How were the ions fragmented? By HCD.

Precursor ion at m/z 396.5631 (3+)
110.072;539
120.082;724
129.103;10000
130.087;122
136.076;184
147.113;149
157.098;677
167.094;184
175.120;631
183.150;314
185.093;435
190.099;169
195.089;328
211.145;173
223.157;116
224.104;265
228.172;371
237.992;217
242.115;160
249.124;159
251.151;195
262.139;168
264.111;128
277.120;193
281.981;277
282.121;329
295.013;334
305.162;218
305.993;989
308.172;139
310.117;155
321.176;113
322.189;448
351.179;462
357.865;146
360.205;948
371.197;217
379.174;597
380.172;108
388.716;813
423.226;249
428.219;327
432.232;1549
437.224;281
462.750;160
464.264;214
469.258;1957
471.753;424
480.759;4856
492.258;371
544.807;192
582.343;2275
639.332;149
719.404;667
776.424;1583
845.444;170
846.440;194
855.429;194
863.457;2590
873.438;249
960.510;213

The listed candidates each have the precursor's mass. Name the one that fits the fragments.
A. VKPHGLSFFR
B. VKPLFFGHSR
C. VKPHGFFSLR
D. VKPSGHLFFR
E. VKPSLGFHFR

Option D: VKPSGHLFFR. A count of matched b and y ions gives 9 for A, 7 for B, 7 for C, 14 for D and 10 for E.

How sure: almost certain, 99%
Assignments: Imm-H = 110.072, Imm-F = 120.082, int. PS-28 = 157.098, int. GH-28 = 167.094, y1 = 175.120, int. PS = 185.093, int. GH = 195.089, b2-17 = 211.145, int. HL-28 = 223.157, int. PSG-18 = 224.104, b2 = 228.172, int. PSG = 242.115, int. HL = 251.151, int. SGH-18 = 264.111, int. SGH = 282.121, y2-17 = 305.162, int. GHL = 308.172, y2 = 322.189, y5^2 = 360.205, int. PSGH = 379.174, y6^2 = 388.716, y7-18^2 = 423.226, y7^2 = 432.232, y3 = 469.258, y8-18^2 = 471.753, y8^2 = 480.759, int. PSGHL = 492.258, y9^2 = 544.807, y4 = 582.343, int. PSGHLF = 639.332, y5 = 719.404, y6 = 776.424, y7-18 = 845.444, y7 = 863.457, y8 = 960.510